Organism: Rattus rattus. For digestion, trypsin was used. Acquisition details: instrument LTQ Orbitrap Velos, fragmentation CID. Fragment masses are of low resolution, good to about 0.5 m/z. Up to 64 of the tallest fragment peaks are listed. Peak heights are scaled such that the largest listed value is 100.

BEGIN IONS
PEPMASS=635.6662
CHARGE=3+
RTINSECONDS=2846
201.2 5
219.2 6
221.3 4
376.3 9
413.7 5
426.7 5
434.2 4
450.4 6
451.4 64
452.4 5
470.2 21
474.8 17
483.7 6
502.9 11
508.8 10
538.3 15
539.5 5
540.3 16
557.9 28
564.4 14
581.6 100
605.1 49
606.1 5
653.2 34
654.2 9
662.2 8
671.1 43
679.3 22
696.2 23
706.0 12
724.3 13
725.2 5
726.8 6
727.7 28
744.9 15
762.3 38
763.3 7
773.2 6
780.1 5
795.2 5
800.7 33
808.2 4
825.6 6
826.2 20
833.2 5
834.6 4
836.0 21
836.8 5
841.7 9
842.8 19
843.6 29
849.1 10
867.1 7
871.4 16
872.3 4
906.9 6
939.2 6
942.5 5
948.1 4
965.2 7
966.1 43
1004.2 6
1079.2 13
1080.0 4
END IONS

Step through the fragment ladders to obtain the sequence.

At charge 3+, a precursor m/z of 635.6662 gives a neutral mass of 1903.977 Da.

y series | from C-terminus | start H2O + H+ (19.018):
y1 451.4: +432.4 = K(+304.21)
y2 564.4: +113.0 = L/I
y3 679.3: +114.9 = D
y4 826.2: +146.9 = possibly F, or M(+15.99)
y5 939.2: +113.0 = L/I
What is left from the last y ion to MH+: 965.8 = an unassigned stretch

b series (read from the N-terminus; start 1.007, a proton):
b1 376.3: +375.3 = A with the terminal +304.21
b(n) 780.1: +403.8 = an unassigned stretch
b(n) 867.1: +87.0 = S
b(n) 966.1: +99.0 = V
b(n) 1079.2: +113.1 = L/I

So far the sequence reads (itraq8)-A[403.8 Da]SVL[146.9 Da]DLK(itraq8), with masses in place of the unread parts. Each L may be isoleucine.

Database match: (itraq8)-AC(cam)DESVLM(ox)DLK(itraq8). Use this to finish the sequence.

403.8: C(cam)DE, 404.100 by calculation
146.9: M(ox), 147.035 by calculation
Total: 1903.984 Da calculated, 1903.977 Da from the precursor.

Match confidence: 99%
Marked peaks:
mz,ion
376.3,b(1)
413.7,y(4)++
451.4,y(1)
452.4,y(1) iso1
470.2,y(5)++
474.8,b(6)-H2O++
483.7,b(6)++
540.3,b(7)++
564.4,y(2)
662.2,b(9)-H2O++ or y(3)-NH3
671.1,b(9)++
679.3,y(3)
727.7,b(10)++
780.1,b(4)
808.2,y(4)-H2O
826.2,y(4)
849.1,b(5)-H2O
867.1,b(5)
939.2,y(5)
966.1,b(6)
1079.2,b(7)
1080.0,b(7) iso1